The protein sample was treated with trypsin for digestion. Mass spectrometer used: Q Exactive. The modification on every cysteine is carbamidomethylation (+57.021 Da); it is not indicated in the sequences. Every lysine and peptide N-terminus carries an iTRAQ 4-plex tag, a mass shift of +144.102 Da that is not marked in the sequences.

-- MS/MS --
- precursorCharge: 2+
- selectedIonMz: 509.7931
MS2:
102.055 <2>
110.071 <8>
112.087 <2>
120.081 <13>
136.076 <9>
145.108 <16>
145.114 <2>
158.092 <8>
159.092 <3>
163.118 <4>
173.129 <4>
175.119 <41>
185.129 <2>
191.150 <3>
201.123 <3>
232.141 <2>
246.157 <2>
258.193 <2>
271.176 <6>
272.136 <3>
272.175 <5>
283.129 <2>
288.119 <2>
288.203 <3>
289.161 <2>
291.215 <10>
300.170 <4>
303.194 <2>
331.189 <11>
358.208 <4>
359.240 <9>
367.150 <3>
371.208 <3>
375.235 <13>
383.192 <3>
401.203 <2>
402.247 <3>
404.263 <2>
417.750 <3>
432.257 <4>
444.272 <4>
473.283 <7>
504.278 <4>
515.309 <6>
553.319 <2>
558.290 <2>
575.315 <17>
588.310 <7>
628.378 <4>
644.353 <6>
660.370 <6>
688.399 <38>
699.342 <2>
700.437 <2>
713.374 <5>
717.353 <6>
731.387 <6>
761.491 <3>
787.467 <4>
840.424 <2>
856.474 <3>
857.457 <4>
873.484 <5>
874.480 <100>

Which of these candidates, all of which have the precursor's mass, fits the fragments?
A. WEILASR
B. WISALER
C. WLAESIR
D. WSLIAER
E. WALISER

Best fit: C
The matched b and y ions number 3 for A, 5 for B, 11 for C, 3 for D and 5 for E.

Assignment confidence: very strong
Fragment assignments: 175.119 -> y1; 288.203 -> y2; 375.235 -> y3; 504.278 -> y4; 575.315 -> y5; 688.399 -> y6; 331.189 -> b1; 444.272 -> b2; 515.309 -> b3; 644.353 -> b4; 731.387 -> b5; 158.092 -> y1-NH3; 271.176 -> y2-NH3; 358.208 -> y3-NH3; 558.290 -> y5-NH3; 713.374 -> b5-H2O; 303.194 -> a1; 288.119 -> internal AES; 401.203 -> internal LAES; 102.055 -> Imm-E; 112.087 -> Imm-R-NH3; 159.092 -> Imm-W; 145.108 -> intact tag